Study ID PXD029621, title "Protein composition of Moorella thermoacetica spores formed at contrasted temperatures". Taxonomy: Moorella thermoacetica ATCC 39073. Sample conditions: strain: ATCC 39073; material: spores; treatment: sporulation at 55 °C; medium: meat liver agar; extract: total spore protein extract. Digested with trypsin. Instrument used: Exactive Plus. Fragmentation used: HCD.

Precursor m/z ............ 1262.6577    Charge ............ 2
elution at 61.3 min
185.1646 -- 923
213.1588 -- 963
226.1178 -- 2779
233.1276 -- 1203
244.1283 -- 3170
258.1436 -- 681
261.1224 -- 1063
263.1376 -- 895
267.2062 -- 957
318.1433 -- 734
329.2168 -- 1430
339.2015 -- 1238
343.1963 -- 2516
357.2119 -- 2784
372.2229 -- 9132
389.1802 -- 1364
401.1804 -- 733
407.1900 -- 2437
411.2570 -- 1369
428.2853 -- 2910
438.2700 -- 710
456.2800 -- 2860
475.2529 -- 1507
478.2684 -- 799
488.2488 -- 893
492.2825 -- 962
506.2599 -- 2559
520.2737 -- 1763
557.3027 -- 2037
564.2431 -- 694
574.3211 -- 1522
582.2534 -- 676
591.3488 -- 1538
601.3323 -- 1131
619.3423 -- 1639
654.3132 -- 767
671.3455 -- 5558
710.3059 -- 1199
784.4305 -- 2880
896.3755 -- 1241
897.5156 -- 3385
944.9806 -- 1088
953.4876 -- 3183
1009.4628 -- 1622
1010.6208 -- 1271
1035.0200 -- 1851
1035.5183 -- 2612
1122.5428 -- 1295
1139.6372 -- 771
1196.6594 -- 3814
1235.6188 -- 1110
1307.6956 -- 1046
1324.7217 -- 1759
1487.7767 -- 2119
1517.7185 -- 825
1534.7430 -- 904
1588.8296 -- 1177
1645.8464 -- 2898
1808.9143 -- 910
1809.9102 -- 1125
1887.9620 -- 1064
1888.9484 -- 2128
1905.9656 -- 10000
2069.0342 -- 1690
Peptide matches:
* VLSGVYPYGTYQGEILINGQPQK 0.99
Modified residues: none
Molecular formula: C116H178N28O35
Error: -0.0 ppm
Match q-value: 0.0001
Source protein: Xylose import ATP-binding protein XylG (xylG, Q2RGX2)
Species: Moorella thermoacetica
Order taken from the database: V1-L2, S3-G4, E14-I15, G19-Q20, P21-K23
Interpreted peaks:
ion	m/z
y17	1905.9656
y3	372.2229
y6	671.3455
y11	1196.6594
y8	897.5156
y17++	953.4876
internal SGV	244.1283
a5	428.2853
y15	1645.8464
y7	784.4305
b5	456.2800
b4	357.2119
internal QP	226.1178
y18++ isotope	1035.5183
internal SGVY	407.1900
y17-NH3	1888.9484
y13	1487.7767
y5	557.3027
y18++	1035.0200
y12	1324.7217
y18	2069.0342
b6	619.3423
a6	591.3488
a4	329.2168
b4-H2O	339.2015
internal YP-CO	233.1276
y14	1588.8296
b6-H2O	601.3323
y16 isotope	1809.9102
y17-NH3++	944.9806
y17-H2O	1887.9620
internal YP	261.1224
y12-NH3	1307.6956
b2	213.1588
a2	185.1646
y16	1808.9143
internal VY	263.1376
y10	1139.6372
y6-NH3	654.3132
internal PYG	318.1433
b5-H2O	438.2700
y2-NH3	258.1436
internal PYGTY	582.2534